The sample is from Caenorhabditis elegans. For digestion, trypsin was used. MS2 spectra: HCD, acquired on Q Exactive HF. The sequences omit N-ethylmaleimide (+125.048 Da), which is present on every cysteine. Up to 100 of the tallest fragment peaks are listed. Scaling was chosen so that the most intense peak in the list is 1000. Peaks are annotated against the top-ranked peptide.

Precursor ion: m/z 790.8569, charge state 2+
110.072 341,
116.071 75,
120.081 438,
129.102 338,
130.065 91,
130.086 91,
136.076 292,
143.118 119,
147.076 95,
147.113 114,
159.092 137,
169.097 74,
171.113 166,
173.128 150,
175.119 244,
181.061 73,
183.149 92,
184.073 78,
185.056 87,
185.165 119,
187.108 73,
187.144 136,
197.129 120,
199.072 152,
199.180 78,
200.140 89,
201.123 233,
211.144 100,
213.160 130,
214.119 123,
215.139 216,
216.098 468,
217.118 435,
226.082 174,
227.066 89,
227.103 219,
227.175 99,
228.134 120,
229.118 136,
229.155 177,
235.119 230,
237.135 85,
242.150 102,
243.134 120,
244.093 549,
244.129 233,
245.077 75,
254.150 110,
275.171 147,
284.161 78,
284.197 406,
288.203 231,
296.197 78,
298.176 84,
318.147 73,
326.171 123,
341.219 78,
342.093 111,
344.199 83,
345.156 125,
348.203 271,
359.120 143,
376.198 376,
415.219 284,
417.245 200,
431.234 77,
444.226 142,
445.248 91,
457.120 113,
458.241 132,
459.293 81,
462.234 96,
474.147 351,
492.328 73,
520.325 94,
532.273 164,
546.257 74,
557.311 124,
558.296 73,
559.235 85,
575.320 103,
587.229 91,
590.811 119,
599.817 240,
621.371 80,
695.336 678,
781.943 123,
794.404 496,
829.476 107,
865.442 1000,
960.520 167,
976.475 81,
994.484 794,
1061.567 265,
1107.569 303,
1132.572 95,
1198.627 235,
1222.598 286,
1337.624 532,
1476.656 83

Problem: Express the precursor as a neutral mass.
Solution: 1579.699 Da, which is the difference m/z − 1.00728 multiplied by 2.

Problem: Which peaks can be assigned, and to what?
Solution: imm(Y) (136.076) | y1 (175.119) | a2 (216.098) | b2-H2O (226.082) | b2-NH3 (227.066) | b2 (244.093) | y2 (288.203) | b3-NH3 (342.093) | b3 (359.120) | y3 (417.245) | b4-NH3 (457.120) | b4 (474.147) | y4 (532.273) | a5 (559.235) | b5 (587.229) | y5 (695.336) | y6 (794.404) | y7 (865.442) | y8-H2O (976.475) | y8 (994.484) | y9 (1107.569) | y10 (1222.598) | y11 (1337.624)

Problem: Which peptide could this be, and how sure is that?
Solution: NEDDLEAVYDEIR (99%)

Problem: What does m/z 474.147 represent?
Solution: At m/z 474.147: b4, corresponding to the first 4 residues (NEDD), charge 1+.